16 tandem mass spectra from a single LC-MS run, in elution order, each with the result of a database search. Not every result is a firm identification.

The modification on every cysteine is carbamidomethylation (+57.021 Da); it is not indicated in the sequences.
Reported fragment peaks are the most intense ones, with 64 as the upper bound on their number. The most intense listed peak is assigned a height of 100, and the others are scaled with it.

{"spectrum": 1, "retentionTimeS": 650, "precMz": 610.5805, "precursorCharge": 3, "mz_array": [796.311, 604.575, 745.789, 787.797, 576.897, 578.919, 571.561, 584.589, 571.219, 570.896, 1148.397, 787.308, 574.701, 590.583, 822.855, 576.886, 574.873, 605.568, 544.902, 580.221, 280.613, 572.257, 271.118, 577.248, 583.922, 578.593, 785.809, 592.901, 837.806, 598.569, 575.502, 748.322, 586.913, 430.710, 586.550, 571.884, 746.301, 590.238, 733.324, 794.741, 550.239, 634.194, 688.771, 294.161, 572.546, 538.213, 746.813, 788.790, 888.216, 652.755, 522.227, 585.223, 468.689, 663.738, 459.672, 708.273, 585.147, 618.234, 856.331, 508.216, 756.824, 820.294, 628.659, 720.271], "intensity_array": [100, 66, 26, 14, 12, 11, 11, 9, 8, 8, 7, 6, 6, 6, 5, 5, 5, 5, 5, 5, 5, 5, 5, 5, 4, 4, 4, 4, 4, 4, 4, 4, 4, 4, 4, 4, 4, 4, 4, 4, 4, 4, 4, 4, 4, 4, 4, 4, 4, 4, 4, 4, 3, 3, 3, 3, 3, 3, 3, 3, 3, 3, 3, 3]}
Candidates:
* THTGERPY[+79.9663]ACANCGR (0.90)
Mods: phosphorylation on Y8 | Molecular formula: C69H109N26O27PS2 | Monoisotopic mass: 1828.7135 Da | Protein's organism: Homo sapiens
Ions assigned: y5-NH3^2+ (280.613), b5-H2O (508.216), b9-H2O^2+ (538.213), y9^2+ (574.701), y14^3+ (576.897), y5 (577.248), parent-H2O^3+ (604.575), b10-H2O^2+ (618.234), y10^2+ (652.755), y11-H2O^2+ (708.273), y12^2+ (745.789), y13-H2O^2+ (787.308), y13-NH3^2+ (787.797), y13^2+ (796.311), y14-NH3^2+ (856.331), y9 (1148.397)

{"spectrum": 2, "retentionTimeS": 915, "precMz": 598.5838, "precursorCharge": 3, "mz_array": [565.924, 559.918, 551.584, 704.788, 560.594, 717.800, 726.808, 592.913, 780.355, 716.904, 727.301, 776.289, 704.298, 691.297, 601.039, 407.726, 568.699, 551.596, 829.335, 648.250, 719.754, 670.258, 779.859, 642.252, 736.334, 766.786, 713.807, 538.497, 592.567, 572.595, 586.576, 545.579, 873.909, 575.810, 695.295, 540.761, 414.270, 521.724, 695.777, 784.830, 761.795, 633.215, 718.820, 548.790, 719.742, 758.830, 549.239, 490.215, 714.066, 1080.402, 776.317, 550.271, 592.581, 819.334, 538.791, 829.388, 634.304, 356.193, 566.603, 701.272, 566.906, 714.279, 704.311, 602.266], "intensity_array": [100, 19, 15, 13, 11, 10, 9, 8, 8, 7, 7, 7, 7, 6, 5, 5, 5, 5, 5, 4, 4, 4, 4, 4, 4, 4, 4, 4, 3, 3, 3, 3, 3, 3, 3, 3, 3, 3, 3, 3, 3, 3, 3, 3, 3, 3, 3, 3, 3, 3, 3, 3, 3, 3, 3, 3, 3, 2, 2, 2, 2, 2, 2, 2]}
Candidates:
* HSENETS[+79.9663]DREDGLPK (0.60)
* HSENET[+79.9663]SDREDGLPK (0.35)
Protein's organism: Homo sapiens
Ions assigned (top candidate): y7^2+ (407.726), y4 (414.270), y10-H3PO4^2+ (550.271), parent-H3PO4^3+ (565.924), b9^2+ (568.699), parent-H2O^3+ (592.581), parent-NH3^3+ (592.913), b10^2+ (633.215), b12-H3PO4^2+ (670.258), b13-H3PO4^2+ (726.808), y13-H3PO4^2+ (736.334), b13-H2O^2+ (766.786), y13-H2O^2+ (776.317), y14-H3PO4^2+ (779.859)

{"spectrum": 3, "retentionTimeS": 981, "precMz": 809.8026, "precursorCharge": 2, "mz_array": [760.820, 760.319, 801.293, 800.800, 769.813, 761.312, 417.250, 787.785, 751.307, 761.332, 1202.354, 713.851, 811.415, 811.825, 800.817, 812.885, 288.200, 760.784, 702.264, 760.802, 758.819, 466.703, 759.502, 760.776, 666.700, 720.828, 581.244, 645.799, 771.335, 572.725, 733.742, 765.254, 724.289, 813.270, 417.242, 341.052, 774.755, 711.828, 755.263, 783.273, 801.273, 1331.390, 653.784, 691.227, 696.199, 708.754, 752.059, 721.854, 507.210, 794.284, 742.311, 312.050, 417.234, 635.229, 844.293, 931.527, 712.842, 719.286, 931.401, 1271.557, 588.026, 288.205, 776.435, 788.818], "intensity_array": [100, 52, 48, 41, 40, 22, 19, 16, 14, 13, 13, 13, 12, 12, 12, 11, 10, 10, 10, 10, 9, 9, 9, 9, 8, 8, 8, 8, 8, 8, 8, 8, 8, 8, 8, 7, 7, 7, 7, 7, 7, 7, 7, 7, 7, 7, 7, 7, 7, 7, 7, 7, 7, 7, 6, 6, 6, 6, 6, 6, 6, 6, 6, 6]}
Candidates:
* TNY[+79.9663]NDRY[+79.9663]DEIR (0.85)
* T[+79.9663]NYNDRY[+79.9663]DEIR (0.10)
Mods: phosphorylation on Y3 and phosphorylation on Y7 | Molecular formula: C61H93N19O29P2 | Monoisotopic mass: 1617.5862 Da | Protein's organism: Homo sapiens
Ions assigned (top candidate): y2 (288.205), y3 (417.242), y9^2+ (702.264), parent-H3PO4^2+ (760.820), parent-H2O^2+ (800.800), parent-NH3^2+ (801.293), b6 (844.293), y6 (931.401), b8 (1202.354), b9 (1331.390)

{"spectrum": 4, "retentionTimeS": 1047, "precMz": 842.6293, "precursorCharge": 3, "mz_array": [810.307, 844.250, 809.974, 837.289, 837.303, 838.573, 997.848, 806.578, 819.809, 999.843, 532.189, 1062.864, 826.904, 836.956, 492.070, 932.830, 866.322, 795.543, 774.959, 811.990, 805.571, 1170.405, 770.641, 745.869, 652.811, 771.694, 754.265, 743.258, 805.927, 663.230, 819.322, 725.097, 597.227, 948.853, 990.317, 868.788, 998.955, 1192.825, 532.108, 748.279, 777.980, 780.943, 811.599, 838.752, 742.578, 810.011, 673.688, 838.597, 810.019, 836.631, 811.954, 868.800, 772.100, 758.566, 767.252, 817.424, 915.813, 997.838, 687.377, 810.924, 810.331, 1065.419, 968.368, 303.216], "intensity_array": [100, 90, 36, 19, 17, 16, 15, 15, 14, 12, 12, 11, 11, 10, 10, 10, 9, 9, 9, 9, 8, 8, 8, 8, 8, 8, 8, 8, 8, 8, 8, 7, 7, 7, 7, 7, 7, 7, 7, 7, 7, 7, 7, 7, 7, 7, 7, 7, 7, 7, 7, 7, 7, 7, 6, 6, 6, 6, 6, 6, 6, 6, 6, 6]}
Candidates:
* GEDTEMQNDSFHS[+79.9663]DS[+79.9663]HMDRK (0.60)
* GEDTEMQNDS[+79.9663]FHSDS[+79.9663]HMDRK (0.25)
* GEDTEMQNDS[+79.9663]FHS[+79.9663]DSHMDRK (0.05)
Protein's organism: Homo sapiens
Ions assigned (top candidate): y2 (303.216), b5 (532.189), b6 (663.230), parent-H3PO4^3+ (809.974), parent-H3PO4^3+ iso1 (810.307), y13-H3PO4^2+ (819.322), parent-H2O^3+ (836.631), parent-NH3^3+ (836.956), b14^2+ (837.289), y15-H3PO4^2+ (948.853), y7 (968.368), y15^2+ (997.848), y18^2+ (1170.405)

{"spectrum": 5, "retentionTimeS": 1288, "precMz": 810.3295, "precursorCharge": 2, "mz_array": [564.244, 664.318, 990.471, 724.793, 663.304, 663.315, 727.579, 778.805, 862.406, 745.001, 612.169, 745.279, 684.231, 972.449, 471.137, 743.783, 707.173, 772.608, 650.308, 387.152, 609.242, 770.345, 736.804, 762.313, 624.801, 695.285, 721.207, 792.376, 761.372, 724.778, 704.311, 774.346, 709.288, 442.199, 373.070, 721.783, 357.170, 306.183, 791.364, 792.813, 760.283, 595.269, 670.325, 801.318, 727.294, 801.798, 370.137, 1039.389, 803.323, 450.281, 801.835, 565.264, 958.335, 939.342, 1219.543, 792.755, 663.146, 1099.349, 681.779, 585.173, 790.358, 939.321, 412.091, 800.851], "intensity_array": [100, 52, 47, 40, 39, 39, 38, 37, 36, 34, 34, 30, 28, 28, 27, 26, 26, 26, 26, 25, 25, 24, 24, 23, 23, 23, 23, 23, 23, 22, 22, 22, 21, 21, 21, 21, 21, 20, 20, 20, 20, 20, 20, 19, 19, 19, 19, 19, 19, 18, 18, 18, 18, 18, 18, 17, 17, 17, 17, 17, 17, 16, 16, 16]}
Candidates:
* EQEY[+79.9663]QAQVEEMR (0.99)
Mods: phosphorylation on Y4 | Molecular formula: C63H99N18O28PS | Monoisotopic mass: 1618.6335 Da | Protein's organism: Homo sapiens
Ions assigned: b3 (387.152), y4 (564.244), b4-H2O (612.169), y5 (663.315), y10^2+ (681.779), y11-H2O^2+ (736.804), y6-NH3 (774.346), y6 (791.364), parent-H2O^2+ (801.318), parent-NH3^2+ (801.798), y7 (862.406), b7-H2O (939.321), y8-H2O (972.449), y8 (990.471), b8-NH3 (1039.389)

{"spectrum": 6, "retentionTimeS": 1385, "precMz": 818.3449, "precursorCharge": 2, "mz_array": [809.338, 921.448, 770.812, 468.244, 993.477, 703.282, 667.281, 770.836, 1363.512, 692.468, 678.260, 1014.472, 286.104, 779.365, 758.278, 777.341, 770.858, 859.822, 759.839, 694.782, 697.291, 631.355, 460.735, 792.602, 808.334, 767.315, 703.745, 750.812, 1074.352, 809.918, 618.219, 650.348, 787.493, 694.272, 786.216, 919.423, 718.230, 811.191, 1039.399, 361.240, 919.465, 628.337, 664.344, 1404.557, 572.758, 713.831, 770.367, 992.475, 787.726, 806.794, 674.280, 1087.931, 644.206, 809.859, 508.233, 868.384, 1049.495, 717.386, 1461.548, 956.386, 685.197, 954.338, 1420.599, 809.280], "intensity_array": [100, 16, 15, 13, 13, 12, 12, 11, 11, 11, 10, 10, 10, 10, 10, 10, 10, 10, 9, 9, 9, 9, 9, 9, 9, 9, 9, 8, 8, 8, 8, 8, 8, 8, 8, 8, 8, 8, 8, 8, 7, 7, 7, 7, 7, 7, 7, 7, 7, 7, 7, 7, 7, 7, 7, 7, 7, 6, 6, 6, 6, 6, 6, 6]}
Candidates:
* EY[+79.9663]RDAQEFGADVR (0.90)
Mods: phosphorylation on Y2 | Molecular formula: C66H99N20O27P | Monoisotopic mass: 1634.6726 Da | Protein's organism: Homo sapiens
Ions assigned: b4 (644.206), y6 (664.344), parent-H2O^2+ (809.338), y8 (921.448), b7-H2O (954.338), y9 (992.475), b12 (1461.548)

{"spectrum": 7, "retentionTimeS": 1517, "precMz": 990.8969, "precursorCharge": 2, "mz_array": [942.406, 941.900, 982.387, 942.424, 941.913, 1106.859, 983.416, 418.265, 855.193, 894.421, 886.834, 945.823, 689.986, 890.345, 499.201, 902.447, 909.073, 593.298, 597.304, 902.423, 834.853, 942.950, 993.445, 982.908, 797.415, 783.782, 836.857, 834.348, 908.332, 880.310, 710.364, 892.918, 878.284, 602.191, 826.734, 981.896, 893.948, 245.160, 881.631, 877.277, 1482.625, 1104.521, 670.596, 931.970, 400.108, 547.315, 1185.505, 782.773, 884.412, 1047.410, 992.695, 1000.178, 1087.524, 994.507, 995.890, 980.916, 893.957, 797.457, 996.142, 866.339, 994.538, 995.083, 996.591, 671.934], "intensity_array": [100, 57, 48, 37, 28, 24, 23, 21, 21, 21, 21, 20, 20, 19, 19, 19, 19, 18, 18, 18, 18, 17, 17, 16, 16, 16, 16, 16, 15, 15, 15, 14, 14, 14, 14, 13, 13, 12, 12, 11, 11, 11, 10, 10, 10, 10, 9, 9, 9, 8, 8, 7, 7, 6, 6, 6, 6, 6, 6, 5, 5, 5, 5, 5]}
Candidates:
* T[+79.9663]TKS[+79.9663]PSDSGYSYETIGK (0.60)
* TTKS[+79.9663]PS[+79.9663]DSGYSYETIGK (0.10)
* TT[+79.9663]KS[+79.9663]PSDSGYSYETIGK (0.10)
Protein's organism: Homo sapiens
Ions assigned (top candidate): y4 (418.265), y5 (547.315), y6 (710.364), y7 (797.415), b8-H3PO4 (866.339), b7 (877.277), parent-H3PO4^2+ (941.913), parent-H2O^2+ (981.896), parent-NH3^2+ (982.387), y10 (1104.521)

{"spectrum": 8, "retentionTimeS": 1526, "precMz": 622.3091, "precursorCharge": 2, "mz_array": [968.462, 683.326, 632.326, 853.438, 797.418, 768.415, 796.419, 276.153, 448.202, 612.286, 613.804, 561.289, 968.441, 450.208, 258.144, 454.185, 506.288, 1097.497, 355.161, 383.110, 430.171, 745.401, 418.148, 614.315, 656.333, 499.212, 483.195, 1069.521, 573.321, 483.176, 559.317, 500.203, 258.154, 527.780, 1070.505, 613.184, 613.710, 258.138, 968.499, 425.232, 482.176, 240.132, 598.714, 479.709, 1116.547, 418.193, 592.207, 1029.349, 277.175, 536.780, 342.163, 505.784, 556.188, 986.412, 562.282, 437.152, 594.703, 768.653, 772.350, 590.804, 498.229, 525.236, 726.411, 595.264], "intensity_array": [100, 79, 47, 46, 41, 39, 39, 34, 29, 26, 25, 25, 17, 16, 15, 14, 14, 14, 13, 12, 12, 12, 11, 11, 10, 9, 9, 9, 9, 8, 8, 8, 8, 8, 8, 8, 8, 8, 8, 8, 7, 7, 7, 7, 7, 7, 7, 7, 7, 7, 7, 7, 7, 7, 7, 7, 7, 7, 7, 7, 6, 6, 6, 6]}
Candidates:
* Y[+79.9663]RVLAIGDEK (0.99)
Mods: phosphorylation on Y1 | Molecular formula: C52H87N14O19P | Monoisotopic mass: 1242.6010 Da | Protein's organism: Homo sapiens
Ions assigned: y2-H2O (258.144), y2 (276.153), b5^2+ (342.163), b2-NH3 (383.110), y4 (448.202), b3-NH3 (482.176), b3 (499.212), y5 (561.289), parent-H3PO4^2+ (573.321), b4-NH3 (595.264), b4 (612.286), parent-NH3^2+ (613.804), y6-H2O (614.315), y6 (632.326), b5 (683.326), y7 (745.401), a6 (768.415), b6 (796.419), b7 (853.438), b8 (968.462), b9 (1097.497)

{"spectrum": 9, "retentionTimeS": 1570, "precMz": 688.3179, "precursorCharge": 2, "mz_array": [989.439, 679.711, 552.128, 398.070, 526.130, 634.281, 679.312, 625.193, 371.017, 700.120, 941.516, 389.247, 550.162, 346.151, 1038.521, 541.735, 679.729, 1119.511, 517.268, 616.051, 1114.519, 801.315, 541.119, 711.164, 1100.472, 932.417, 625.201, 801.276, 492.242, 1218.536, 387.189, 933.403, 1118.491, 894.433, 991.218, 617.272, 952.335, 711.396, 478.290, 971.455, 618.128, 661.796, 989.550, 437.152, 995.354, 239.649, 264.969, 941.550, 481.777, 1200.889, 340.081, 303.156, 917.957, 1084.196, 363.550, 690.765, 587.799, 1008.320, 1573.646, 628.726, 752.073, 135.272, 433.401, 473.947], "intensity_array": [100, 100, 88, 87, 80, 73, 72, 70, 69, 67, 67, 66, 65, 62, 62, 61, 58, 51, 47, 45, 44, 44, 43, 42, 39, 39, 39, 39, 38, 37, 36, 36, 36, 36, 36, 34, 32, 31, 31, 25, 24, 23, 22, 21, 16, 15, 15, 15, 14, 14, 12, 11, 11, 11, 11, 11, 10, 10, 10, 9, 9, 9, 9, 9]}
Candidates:
* GTVEGNY[+79.9663]VSLTR (0.99)
Mods: phosphorylation on Y7 | Molecular formula: C55H91N16O23P | Monoisotopic mass: 1374.6181 Da | Protein's organism: Homo sapiens
Ions assigned: b4 (387.189), y3 (389.247), parent-H2O^2+ (679.312), b7 (801.276), y7 (932.417), y8 (989.439), b10 (1100.472), y9 (1118.491)

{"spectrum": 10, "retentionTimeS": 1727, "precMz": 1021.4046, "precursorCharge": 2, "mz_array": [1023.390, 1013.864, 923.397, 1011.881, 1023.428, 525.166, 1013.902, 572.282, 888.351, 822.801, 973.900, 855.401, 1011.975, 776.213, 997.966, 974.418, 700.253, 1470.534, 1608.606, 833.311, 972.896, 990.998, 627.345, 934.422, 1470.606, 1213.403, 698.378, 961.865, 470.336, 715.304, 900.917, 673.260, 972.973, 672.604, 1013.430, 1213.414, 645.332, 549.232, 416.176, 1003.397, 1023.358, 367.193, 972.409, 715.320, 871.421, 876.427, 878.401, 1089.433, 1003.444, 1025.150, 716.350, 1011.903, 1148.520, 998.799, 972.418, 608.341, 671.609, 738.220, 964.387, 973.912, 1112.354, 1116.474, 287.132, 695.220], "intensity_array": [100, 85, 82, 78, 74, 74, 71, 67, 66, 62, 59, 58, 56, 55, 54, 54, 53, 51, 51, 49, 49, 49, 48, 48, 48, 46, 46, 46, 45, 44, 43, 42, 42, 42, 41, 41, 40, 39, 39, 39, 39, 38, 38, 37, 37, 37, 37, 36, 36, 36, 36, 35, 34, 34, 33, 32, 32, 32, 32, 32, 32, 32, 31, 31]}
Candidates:
* YTIGHAWTTDY[+79.9663]GCSDSK (0.90)
Mods: phosphorylation on Y11 | Molecular formula: C85H121N22O33PS | Monoisotopic mass: 2040.7925 Da | Protein's organism: Homo sapiens
Ions assigned: b5 (572.282), y11^2+ (700.253), parent-H3PO4^2+ (972.418), y9 (1112.354), y10 (1213.403), y12 (1470.534)

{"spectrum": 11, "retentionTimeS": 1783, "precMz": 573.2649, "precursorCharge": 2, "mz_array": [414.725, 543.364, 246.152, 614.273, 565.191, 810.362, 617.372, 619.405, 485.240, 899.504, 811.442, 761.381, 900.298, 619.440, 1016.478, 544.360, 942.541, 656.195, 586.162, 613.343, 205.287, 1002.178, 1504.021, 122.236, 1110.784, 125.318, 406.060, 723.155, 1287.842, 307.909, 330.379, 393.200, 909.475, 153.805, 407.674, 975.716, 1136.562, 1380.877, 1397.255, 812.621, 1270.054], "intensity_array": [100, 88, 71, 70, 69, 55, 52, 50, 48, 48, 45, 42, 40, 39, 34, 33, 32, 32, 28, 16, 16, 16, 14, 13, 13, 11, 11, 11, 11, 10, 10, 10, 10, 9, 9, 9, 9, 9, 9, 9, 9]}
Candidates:
* ETY[+79.9663]EALLAR (0.80)
* ET[+79.9663]YEALLAR (0.10)
Protein's organism: Homo sapiens
Ions assigned (top candidate): y2 (246.152), y5 (543.364), b5-H2O (656.195), y8 (1016.478)

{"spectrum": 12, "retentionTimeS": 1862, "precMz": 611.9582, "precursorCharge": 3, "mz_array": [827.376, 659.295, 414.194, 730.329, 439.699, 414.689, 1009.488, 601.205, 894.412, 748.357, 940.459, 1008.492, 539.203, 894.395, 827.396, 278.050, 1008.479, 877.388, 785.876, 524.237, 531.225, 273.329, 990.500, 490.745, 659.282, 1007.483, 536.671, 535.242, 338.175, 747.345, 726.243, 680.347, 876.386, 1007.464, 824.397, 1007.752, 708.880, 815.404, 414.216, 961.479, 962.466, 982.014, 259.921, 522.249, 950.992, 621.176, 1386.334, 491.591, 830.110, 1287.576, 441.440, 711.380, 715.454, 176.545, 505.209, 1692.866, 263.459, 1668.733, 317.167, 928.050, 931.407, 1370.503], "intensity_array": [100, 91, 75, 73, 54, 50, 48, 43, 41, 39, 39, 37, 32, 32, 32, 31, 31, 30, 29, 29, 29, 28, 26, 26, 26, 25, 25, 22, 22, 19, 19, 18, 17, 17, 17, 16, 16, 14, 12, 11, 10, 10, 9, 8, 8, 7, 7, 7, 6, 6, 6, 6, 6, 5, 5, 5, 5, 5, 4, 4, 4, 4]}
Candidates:
* LSHEGPGSELPAGALY[+79.9663]R (0.90)
Mods: phosphorylation on Y16 | Molecular formula: C77H121N22O28P | Monoisotopic mass: 1832.8458 Da | Protein's organism: Homo sapiens
Ions assigned: y7^2+ (414.194), b5 (524.237), y3 (531.225), y5 (659.295), y6 (730.329), b8-H2O (747.345), y7 (827.376), b9-H2O (876.386), b9 (894.395), y8 (940.459), b10 (1007.483), b10 iso1 (1008.479)

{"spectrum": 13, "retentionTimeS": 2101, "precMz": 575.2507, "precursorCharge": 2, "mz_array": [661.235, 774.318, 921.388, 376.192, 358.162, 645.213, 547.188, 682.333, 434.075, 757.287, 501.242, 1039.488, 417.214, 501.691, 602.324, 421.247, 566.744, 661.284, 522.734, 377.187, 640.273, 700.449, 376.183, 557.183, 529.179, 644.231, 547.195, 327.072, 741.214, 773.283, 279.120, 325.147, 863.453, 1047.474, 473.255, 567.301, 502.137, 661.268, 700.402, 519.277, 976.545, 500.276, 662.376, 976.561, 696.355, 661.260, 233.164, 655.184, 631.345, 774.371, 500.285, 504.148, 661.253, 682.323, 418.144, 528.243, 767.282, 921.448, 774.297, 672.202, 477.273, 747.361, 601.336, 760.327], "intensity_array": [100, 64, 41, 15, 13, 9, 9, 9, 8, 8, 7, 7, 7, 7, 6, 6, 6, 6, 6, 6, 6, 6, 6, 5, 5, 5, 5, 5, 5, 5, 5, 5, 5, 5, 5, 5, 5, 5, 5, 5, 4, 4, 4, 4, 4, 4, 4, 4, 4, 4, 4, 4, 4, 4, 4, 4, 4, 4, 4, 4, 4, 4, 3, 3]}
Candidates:
* DLFINEY[+79.9663]R (0.99)
Mods: phosphorylation on Y7 | Molecular formula: C49H73N12O18P | Monoisotopic mass: 1148.4903 Da | Protein's organism: Homo sapiens
Ions assigned: b3 (376.183), y2 (418.144), y3-H2O (529.179), y3 (547.188), parent-NH3^2+ (566.744), y4 (661.235), y5-NH3 (757.287), y5 (774.318), y6 (921.388)

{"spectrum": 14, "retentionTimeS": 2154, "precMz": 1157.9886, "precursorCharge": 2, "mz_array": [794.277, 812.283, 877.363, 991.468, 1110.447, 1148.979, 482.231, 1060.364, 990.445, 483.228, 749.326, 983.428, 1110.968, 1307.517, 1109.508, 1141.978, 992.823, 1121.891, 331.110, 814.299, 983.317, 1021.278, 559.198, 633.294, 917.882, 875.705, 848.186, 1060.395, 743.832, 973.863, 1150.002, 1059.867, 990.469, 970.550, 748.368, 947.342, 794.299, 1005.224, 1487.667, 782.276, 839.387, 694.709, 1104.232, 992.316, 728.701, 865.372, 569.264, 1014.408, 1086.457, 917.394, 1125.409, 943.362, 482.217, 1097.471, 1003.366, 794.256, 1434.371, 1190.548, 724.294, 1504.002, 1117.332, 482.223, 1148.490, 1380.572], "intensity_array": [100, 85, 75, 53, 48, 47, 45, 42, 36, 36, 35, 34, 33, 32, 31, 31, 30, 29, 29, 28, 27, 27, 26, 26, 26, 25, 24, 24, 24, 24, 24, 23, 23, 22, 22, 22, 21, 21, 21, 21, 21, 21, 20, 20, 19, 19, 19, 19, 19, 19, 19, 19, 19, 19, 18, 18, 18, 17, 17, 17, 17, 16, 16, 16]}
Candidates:
* [-17.0265]-QQIESY[+79.9663]PTDSILEDQSDQR (0.90)
Mods: cyclisation to pyroglutamate on the N-terminus and phosphorylation on Y6 | Molecular formula: C93H144N25O42P | Monoisotopic mass: 2313.9638 Da | Protein's organism: Homo sapiens
Ions assigned: b4 (482.223), y5 (633.294), y13-NH3^2+ (743.832), b6-H2O (794.277), b6 (812.283), y7 (877.363), y8 (990.445), b9 (1125.409), parent-H2O^2+ (1148.979), b11-H2O (1307.517)

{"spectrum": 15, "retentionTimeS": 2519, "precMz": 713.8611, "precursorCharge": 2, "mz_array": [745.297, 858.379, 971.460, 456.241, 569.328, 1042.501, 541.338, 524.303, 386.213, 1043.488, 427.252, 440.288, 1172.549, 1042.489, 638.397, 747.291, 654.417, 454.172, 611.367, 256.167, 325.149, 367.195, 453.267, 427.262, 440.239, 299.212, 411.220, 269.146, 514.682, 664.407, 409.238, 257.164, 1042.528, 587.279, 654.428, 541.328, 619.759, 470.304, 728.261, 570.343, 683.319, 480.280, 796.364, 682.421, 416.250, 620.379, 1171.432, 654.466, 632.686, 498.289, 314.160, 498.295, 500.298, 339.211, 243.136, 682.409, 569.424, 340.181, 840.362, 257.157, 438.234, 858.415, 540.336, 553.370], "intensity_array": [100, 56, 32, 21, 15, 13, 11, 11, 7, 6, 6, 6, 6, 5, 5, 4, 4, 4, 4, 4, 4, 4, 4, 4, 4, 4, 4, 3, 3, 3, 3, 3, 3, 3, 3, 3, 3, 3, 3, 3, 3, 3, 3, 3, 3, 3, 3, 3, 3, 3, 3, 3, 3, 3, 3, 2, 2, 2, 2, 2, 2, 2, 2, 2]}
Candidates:
* AALEALLPY[+79.9663]TER (0.90)
Mods: phosphorylation on Y9 | Molecular formula: C61H100N15O22P | Monoisotopic mass: 1425.6905 Da | Protein's organism: Homo sapiens
Ions assigned: int. LE (243.136), b3 (256.167), b4-H2O (367.195), b5-H2O (438.234), int. LPY[+79.9663] (454.172), b5 (456.241), a6 (541.338), b6 (569.328), a7 (654.417), b7-H2O (664.407), b7 (682.409), y5-NH3 (728.261), y5 (745.297), y6-H2O (840.362), y6 (858.379), y7 (971.460), y8 (1042.501)

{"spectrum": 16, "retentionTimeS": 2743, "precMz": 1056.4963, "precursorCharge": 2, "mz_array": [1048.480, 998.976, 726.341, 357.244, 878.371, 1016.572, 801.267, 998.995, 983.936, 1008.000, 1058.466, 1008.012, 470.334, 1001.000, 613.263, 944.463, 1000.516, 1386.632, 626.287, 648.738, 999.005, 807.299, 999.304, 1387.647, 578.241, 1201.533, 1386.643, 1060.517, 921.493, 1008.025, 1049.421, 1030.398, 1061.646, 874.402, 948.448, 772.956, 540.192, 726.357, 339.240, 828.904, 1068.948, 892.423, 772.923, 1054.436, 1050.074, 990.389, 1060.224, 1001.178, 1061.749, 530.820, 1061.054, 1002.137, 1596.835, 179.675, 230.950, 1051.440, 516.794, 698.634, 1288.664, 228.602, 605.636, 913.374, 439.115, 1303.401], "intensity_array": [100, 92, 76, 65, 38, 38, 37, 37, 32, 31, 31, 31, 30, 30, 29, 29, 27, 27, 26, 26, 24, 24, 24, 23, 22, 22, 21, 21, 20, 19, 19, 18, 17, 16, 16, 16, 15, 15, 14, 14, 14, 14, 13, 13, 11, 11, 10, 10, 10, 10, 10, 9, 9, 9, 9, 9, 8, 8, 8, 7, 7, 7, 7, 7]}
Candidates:
* DPEDRIPS[+79.9663]PLGY[+79.9663]AAIPIK (0.90)
Mods: phosphorylation on S8 and phosphorylation on Y12 | Molecular formula: C89H144N22O33P2 | Monoisotopic mass: 2110.9741 Da | Protein's organism: Homo sapiens
Ions assigned: y3-H2O (339.240), y3 (357.244), y4 (470.334), b5 (613.263), b6 (726.341), b15^2+ (878.371), b8-H3PO4 (892.423), b8 (990.389), y17^2+ (998.976), y12-H3PO4 (1288.664), y12 (1386.643), y12 iso1 (1387.647)

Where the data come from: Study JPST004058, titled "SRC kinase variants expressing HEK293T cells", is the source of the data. The sample analysed here came from Homo sapiens. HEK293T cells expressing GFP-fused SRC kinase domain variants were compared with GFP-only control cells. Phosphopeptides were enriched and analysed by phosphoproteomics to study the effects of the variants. Lysate digested with EasyPep Mini kit; phosphopeptides enriched with High-Select TiO2 kit; LC-MS/MS. The sample: strain: HEK293T; material: cell lysate; extract: TiO2 phosphopeptide enrichment. The enzyme used for digestion was trypsin.